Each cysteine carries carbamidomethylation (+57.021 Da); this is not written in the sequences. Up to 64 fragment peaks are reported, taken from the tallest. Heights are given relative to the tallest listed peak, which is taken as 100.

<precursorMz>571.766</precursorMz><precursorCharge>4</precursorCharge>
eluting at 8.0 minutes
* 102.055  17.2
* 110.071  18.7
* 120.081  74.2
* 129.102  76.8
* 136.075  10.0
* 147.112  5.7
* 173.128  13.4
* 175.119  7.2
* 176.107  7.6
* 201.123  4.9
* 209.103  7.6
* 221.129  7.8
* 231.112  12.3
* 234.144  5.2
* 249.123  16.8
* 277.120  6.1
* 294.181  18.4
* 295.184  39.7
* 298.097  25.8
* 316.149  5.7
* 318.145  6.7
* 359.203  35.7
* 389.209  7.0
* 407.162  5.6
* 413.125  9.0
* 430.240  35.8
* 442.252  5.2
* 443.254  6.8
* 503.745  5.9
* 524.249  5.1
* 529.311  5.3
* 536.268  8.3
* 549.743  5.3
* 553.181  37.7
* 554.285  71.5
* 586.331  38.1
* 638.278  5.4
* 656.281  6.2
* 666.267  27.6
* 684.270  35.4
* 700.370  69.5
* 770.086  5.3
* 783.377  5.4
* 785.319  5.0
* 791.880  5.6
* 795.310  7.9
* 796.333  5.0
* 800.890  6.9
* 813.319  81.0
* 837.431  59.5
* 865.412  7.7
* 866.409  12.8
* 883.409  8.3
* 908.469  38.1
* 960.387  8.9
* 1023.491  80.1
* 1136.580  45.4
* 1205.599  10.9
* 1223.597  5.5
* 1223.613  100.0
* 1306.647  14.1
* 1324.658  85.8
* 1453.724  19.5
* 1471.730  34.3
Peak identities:
102.06 → imm E
110.07 → imm H
120.08 → imm F
173.13 → internal SI-CO
175.12 → y1
201.12 → internal SI
209.10 → internal AH
221.13 → internal FT-CO
231.11 → internal FT-H2O
249.12 → internal FT
277.12 → internal EF
298.10 → b2
316.15 → internal SID
359.20 → y3
407.16 → b7²⁺
413.13 → b3
430.24 → y4
503.75 → y10-NH3²⁺
529.31 → y5
553.18 → b5-H2O
586.33 → y6
656.28 → a6
666.27 → b6-H2O
684.27 → b6
700.37 → y7
785.32 → a7
791.88 → y15-H2O²⁺
795.31 → b7-H2O
800.89 → y15²⁺
813.32 → b7
837.43 → y8
908.47 → y9
960.39 → b8
1023.49 → y10
1136.58 → y11
1205.60 → y12-H2O
1223.61 → y12
1306.65 → y13-H2O
1324.66 → y13
1453.72 → y14-H2O
1471.73 → y14
Interpretation: CHDGTIEFTSIDAHNGVAPSR (98%)
Modifications: only the fixed ones
Elemental formula: C95H146N30O34S
Calculated mass: 2283.0338 Da
Bonds covered: 16 of 20
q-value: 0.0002

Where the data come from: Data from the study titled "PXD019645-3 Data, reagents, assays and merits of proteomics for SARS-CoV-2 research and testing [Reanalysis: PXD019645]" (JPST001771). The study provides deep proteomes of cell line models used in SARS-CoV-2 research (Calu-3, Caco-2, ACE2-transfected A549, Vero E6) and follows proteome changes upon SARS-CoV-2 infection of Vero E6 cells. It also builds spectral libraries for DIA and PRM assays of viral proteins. The sample: material: cells. The protease here was trypsin. Recorded on Orbitrap Fusion Lumos.